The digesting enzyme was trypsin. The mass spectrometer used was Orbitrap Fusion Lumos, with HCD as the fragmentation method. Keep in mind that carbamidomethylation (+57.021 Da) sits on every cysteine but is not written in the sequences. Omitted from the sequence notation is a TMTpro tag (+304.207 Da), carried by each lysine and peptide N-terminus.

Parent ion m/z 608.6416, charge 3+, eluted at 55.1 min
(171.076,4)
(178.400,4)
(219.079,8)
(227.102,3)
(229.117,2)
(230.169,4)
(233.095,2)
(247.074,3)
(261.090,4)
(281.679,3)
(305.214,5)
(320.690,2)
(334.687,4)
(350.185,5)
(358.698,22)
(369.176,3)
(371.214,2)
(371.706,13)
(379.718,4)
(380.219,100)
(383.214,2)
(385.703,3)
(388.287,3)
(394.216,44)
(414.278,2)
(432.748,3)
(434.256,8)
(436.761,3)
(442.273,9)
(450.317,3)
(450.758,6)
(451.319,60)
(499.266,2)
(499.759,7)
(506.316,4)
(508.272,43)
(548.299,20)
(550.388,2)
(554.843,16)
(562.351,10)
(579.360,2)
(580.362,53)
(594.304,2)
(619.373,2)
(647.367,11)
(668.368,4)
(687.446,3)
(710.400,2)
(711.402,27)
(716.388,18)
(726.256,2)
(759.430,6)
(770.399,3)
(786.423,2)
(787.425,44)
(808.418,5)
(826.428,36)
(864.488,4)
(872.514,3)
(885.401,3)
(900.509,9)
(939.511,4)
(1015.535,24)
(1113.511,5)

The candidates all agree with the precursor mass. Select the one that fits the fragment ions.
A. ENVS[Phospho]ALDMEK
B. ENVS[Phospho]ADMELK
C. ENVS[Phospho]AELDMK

ENVS[Phospho]ALDMEK, labeled A. Match counts for b and y ions: 10 for A, 6 for B and 6 for C.

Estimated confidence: high
Matched peaks:
int(DM-CO)	219.079
int(LD)	229.117
int(ME-CO)	233.095
int(DM)	247.074
int(ME)	261.090
y2-H2O^2	281.679
whole tag	305.214
b1	434.256
y1	451.319
b2	548.299
y2-H2O	562.351
y2	580.362
a3	619.373
b3	647.367
y3	711.402
b4-H3PO4	716.388
b5-H3PO4	787.425
y4-H2O	808.418
y4	826.428
b5	885.401
b6-H3PO4	900.509
y5	939.511
b7-H3PO4	1015.535
b7	1113.511